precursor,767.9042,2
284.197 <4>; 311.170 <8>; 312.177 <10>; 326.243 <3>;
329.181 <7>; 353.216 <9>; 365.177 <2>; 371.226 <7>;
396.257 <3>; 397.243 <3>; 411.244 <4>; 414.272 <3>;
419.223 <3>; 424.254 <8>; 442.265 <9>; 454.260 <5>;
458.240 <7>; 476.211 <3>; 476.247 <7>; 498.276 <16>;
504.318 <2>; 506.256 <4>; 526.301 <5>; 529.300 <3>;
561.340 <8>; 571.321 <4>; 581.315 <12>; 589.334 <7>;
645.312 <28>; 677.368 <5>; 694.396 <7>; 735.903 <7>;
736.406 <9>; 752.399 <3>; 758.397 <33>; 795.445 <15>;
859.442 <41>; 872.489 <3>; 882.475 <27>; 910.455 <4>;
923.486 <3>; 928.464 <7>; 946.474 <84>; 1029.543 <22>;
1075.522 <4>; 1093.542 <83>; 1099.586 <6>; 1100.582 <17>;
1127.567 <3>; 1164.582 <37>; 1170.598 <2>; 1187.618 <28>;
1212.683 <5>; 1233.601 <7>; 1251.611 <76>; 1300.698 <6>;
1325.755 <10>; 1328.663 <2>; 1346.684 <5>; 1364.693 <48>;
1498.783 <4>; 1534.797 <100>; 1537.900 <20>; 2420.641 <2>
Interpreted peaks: 312.177 [y2 +HR], 411.244 [y3 +V], 498.276 [y4 +S], 645.312 [y5 +M[+15.9949]], 758.397 [y6 +I], 859.442 [y7 +T], 946.474 [y8 +S], 1093.542 [y9 +F], 1164.582 [y10 +A], 1251.611 [y11 +S], 1364.693 [y12 +I], 284.197 [b3 +GII], 371.226 [b4 +S], 442.265 [b5 +A], 589.334 [b6 +F], 581.315 [y5-CH4SO], 694.396 [y6-CH4SO], 795.445 [y7-CH4SO], 882.475 [y8-CH4SO], 928.464 [y8-H2O], 1029.543 [y9-CH4SO], 1075.522 [y9-H2O], 1100.582 [y10-CH4SO], 1187.618 [y11-CH4SO], 1233.601 [y11-H2O], 1300.698 [y12-CH4SO], 1346.684 [y12-H2O], 353.216 [b4-H2O], 424.254 [b5-H2O], 571.321 [b6-H2O], 872.489 [b9-H2O], 414.272 [a5], 561.340 [a6], 735.903 [parent-CH4SO++], 1534.797 [parent], 736.406 [parent-CH4SO++ 13C]
Peptide call: GIISAFSTIM[+15.9949]SVHR, probability 99%
PTMs: oxidation on M10
Chemical formula: C67H111N19O20S
Calculated monoisotopic mass: 1533.7973 Da
Mass error: -2.3 ppm
Matched intensity: 86%
Bond coverage: 11 of 13
From protein: ATP synthase peripheral stalk subunit OSCP, mitochondrial (Atp5po, Q9DB20)
Neutral mass: 1533.794 Da
Stretches of unproven order: G1-I2, H13-R14

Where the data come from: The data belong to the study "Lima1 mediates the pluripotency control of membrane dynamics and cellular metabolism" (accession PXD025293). The sample was sourced from Mus musculus. The sample: treatment: proximity-dependent biotinylation of Lima1 interactors; extract: anti-biotin antibody enrichment of biotinylated peptides. The peptides result from digestion with trypsin. Instrument: timsTOF Pro. The peak lists were processed by MaxQuant, which moves fragments of known charge to their 1+ m/z.